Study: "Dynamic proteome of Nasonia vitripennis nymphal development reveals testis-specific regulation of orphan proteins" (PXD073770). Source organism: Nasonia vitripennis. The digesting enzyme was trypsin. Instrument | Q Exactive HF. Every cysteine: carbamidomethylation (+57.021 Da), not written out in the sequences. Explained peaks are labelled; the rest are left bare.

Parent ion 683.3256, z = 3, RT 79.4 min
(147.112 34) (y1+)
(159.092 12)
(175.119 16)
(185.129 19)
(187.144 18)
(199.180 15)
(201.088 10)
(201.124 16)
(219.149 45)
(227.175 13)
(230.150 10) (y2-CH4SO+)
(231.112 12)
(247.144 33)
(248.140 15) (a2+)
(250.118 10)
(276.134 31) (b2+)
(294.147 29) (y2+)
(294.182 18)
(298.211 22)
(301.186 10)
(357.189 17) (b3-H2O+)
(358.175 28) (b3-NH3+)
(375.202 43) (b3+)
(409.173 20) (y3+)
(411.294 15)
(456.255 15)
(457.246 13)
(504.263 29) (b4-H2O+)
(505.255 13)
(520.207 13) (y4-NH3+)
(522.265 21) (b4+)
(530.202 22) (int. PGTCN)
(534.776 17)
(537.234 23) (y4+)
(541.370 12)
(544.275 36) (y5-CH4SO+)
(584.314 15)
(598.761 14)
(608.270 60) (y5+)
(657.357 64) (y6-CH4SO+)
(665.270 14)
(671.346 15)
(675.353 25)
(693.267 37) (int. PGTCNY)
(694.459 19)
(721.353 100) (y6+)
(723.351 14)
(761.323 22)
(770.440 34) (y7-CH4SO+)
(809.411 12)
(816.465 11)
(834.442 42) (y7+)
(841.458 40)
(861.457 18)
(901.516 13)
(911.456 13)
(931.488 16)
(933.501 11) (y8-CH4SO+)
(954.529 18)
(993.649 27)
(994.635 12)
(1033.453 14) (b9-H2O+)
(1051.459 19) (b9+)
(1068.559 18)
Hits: {"QFVFPGTCNYILAQDM[Oxidation]K": "99%"}
Mods: oxidation on M16; Molecular formula: C92H138N22O27S2; Monoisotopic mass: 2046.9543 Da; Mass error: +0.3 ppm; Share of listed intensity explained: 52%; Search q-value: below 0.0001; Source protein: Apolipophorins (100120378, A0A7M7G5E8); Taxon: Nasonia vitripennis; Observed mass: 2046.955 Da; Stretches of unproven order: Q1-F2, P5-N9
Another precursor seems to contribute: LAILLGLSQPPSR, charge 2, m/z 682.92; its peaks: y1+ 175.119, b2+ 185.129, b3+ 298.211, b4+ 411.294, y4+ 456.255, y5+ 584.314, y6+ 671.346, y9+ 954.529